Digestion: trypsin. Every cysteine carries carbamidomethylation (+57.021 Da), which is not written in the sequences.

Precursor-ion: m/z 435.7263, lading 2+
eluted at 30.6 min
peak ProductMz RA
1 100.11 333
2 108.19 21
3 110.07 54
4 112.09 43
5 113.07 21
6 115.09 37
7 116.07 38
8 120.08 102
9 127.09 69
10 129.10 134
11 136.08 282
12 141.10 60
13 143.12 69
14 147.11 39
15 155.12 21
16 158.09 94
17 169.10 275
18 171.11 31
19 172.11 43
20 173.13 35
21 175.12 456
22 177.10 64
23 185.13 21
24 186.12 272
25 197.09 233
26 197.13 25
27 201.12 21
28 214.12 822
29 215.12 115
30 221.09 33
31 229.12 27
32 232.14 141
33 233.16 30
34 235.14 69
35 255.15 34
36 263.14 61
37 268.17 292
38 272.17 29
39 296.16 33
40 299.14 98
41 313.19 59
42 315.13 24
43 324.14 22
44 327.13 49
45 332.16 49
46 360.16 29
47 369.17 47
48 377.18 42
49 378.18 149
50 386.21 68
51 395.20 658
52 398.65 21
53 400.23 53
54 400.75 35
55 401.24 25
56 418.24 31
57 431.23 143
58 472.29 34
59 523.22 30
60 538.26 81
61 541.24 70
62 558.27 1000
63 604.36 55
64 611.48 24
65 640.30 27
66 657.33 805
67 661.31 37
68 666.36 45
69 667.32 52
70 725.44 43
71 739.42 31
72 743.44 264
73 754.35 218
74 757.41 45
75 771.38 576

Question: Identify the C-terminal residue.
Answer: R, that is, arginine.

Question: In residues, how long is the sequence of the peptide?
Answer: A total of 7 residues.

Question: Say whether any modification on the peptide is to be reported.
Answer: No, none.

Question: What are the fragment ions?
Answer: 175.12 y1 +R; 232.14 y2 +G; 395.20 y3 +Y; 558.27 y4 +Y; 657.33 y5 +V; 771.38 y6 +N; 214.12 b2 +VN; 313.19 b3 +V; 158.09 y1-NH3; 215.12 y2-NH3; 378.18 y3-NH3; 541.24 y4-NH3; 640.30 y5-NH3; 754.35 y6-NH3; 197.09 b2-NH3; 296.16 b3-NH3; 186.12 a2; 221.09 YG internal; 235.14 VY-CO internal; 263.14 VY internal; 299.14 YY-CO internal; 327.13 YY internal; 377.18 NVY internal; 112.09 imm(R-NH3); 136.08 imm(Y)

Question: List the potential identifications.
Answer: VNVYYGR
Reliability: 99%

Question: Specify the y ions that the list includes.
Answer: y1, y2, y3, y4, y5 and y6.

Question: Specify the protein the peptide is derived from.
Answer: Synaptotagmin-11 (Syt11, Q9R0N3, Mus musculus), residues 333 to 339; number of other genes with the same peptide: 1.

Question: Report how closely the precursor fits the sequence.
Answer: Calculation gives m/z 435.7271, hence an error of -1.7 ppm.

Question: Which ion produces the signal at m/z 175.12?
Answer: m/z 175.12 = y1; the last residue (R), charge 1+.